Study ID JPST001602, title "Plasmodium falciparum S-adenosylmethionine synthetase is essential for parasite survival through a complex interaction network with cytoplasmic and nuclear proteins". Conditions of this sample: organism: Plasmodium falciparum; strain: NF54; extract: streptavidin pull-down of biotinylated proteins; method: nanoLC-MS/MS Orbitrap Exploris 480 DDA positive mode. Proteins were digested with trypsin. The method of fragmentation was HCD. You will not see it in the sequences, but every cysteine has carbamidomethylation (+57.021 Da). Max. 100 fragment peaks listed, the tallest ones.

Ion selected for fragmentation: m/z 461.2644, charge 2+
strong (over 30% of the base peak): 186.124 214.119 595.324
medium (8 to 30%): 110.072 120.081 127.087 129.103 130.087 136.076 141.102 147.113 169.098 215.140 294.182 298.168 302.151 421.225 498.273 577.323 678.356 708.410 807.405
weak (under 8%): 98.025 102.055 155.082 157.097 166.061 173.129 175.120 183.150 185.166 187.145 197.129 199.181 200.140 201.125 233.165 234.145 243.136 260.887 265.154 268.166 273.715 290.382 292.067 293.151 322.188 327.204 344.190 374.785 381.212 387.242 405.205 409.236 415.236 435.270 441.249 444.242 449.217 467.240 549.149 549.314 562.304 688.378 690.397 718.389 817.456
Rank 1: NVLPGFFK
Conf.: confident
Other possibilities: -
Precursor error: +2.4 ppm; Backbone bonds with an ion: 6 of 7; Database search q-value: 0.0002; Measured neutral mass: 920.514 Da; Stretches of unproven order: N1-V2
Ions assigned:
mz,ion
147.113,y1
294.182,y2
441.249,y3
498.273,y4
595.324,y5
298.168,y5++
708.410,y6
214.119,b2
327.204,b3
129.103,y1-H2O
130.087,y1-NH3
186.124,a2
127.087,internal PG-CO
155.082,internal PG
268.166,internal LPG
302.151,internal PGF
415.236,internal LPGF
449.217,internal PGFF
120.081,imm. F